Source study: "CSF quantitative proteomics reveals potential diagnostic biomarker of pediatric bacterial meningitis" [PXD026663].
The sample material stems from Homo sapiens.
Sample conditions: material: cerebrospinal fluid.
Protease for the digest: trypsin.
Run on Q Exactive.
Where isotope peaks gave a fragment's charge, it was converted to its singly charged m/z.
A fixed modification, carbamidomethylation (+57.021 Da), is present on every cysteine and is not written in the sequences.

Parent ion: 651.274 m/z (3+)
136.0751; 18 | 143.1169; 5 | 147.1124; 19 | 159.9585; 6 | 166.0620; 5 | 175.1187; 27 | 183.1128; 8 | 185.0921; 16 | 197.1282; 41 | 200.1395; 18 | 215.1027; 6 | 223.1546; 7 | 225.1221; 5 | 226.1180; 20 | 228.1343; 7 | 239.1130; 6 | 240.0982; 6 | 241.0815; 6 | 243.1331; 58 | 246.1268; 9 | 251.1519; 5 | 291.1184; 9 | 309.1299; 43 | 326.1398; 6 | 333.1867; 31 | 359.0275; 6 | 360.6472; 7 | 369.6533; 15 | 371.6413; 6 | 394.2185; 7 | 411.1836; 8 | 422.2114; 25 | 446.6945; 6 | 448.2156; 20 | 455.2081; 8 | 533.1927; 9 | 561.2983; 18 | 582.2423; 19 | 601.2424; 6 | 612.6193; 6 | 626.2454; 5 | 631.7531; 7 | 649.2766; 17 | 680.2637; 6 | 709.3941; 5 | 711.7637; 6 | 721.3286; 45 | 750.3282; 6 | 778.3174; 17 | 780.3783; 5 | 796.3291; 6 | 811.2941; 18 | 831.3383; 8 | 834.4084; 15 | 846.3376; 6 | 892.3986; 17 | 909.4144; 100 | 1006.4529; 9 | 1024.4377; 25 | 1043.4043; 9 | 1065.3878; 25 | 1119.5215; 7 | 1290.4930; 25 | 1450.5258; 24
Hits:
1. NGHICCSVDPQCLQEL, carrying a sodium ion in place of a proton (+21.982 Da) at an undetermined site, probability 90%
From protein: Protein kinase C-binding protein NELL2 (NELL2, Q99435)
Protein's organism: Homo sapiens
Assigned peaks:
243.1331,y2-H2O
291.1184,b3-H2O
309.1299,b3
371.6413,b6²⁺
394.2185,a4
411.1836,internal HIC
422.2114,b4
533.1927,b9²⁺
582.2423,b5
811.2941,b7-H2O
846.3376,b14²⁺
1024.4377,y8
1065.3878,b9
1290.4930,b11
1450.5258,b12